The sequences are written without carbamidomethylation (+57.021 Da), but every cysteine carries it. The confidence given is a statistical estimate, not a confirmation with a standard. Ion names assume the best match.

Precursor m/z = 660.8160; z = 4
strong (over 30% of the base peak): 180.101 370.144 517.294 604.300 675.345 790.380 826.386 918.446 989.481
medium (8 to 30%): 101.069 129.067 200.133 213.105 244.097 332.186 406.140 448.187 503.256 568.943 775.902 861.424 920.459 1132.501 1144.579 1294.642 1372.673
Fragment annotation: 604.30 [y(6)] | 675.35 [y(7)] | 790.38 [y(8)] | 861.42 [y(9)] | 918.45 [y(10)] | 989.48 [y(11)] | 503.26 [b(4)] | 1294.64 [b(11)] | 826.39 [b(14)²⁺]
Assignment: LM[Oxidation]EIAQQQHAQQQTAGADASANNAK
Confidence: 90%
Calculated mass: 2639.2358 Da
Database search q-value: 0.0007
Source protein: Chaperone protein DnaK (dnaK, P0A6Z0)
Protein positions: 598-622

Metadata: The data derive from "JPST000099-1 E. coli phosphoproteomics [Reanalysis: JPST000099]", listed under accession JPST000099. The sample was taken from Escherichia coli. Protein digestion was performed with trypsin. Instrument | TripleTOF 5600.